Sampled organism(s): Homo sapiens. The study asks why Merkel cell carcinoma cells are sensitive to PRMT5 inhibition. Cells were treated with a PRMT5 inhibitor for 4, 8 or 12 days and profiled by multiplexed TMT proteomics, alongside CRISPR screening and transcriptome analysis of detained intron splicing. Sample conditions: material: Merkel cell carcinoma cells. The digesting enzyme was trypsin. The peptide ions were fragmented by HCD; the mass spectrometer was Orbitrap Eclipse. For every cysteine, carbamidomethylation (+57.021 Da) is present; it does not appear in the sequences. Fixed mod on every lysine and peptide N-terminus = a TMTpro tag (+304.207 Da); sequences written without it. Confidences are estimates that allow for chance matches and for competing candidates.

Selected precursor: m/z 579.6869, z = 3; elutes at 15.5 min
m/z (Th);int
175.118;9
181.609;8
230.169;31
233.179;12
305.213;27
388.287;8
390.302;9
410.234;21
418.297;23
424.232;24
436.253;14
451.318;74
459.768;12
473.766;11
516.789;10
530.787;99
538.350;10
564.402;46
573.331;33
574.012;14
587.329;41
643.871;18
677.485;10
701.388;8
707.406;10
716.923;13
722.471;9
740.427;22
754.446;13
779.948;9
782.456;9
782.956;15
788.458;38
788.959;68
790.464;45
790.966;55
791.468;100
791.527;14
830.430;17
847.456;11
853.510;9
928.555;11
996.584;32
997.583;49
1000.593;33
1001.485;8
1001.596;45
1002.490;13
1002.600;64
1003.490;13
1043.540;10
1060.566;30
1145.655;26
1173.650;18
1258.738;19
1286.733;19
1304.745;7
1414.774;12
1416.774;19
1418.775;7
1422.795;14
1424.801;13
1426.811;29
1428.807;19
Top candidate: REQEVNILK
Confidence: confident, 99%
Monoisotopic mass: 1736.0442 Da | Precursor error: -3.0 ppm | Explained intensity: 37% | Bond coverage: 5 of 8 | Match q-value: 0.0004 | Precursor neutral mass: 1736.039 Da
Matched peaks: cleaved tag = 305.213; b4 2+ = 424.232; y1 = 451.318; b5 2+ = 473.766; b6 2+ = 530.787; y2 = 564.402; b2-NH3 = 573.331; p-NH3 3+ = 574.012; b7 2+ = 587.329; b8 2+ = 643.871; y3 = 677.485; b3-NH3 = 701.388; y4 = 791.527; b4-NH3 = 830.430; b4 = 847.456; b6-NH3 = 1043.540; b6 = 1060.566; a7 = 1145.655; b7 = 1173.650; y8-H2O = 1258.738; b8 = 1286.733